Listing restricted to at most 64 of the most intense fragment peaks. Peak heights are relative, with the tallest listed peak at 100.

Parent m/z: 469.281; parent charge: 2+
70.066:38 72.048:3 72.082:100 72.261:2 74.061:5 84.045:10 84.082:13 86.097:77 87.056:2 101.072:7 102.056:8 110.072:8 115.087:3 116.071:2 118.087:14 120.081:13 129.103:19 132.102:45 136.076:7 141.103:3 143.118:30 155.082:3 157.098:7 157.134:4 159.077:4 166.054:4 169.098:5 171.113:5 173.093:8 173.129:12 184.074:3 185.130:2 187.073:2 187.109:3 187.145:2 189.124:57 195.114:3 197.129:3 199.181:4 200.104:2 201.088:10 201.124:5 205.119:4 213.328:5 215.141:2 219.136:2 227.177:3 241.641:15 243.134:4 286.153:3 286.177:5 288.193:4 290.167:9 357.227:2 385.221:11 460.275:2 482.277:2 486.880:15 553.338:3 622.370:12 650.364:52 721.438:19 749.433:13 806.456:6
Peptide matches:
1) REVPPAVGL, probability 99%
Chemical formula: C42H72N12O12 | Monoisotopic mass: 936.5393 Da | Backbone bonds with an ion: 7 of 8 | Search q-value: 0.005 | Species: Homo sapiens | Measured neutral mass: 936.547 Da | Residues the ladder does not order: R1-E2
Peak annotations: {"imm(P)": 70.066, "imm(V)": 72.082, "imm(E-H2O)": 84.045, "imm(L/I)": 86.097, "imm(E)": 102.056, "internal VG-CO": 129.103, "y1": 132.102, "internal PA-CO": 141.103, "internal VG": 157.098, "internal PA": 169.098, "y2-H2O": 171.113, "y2": 189.124, "internal PP": 195.114, "internal VP": 197.129, "b4++": 241.641, "b2": 286.153, "y3": 288.193, "b5++": 290.167, "a3": 357.227, "b3": 385.221, "precursor-H2O++": 460.275, "b4": 482.277, "y6": 553.338, "a6": 622.370, "b6": 650.364, "a7": 721.438, "b7": 749.433, "b8": 806.456}

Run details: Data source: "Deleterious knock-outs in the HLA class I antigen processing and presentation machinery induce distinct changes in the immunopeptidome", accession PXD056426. The sample was obtained from Homo sapiens. The sample: strain: HAP1; material: cultured cells; extract: HLA class I immunopeptides (W6/32 immunoprecipitation). Enzyme: none (no digestion step). The mass spectrometer used was Q Exactive HF, with HCD as the fragmentation method.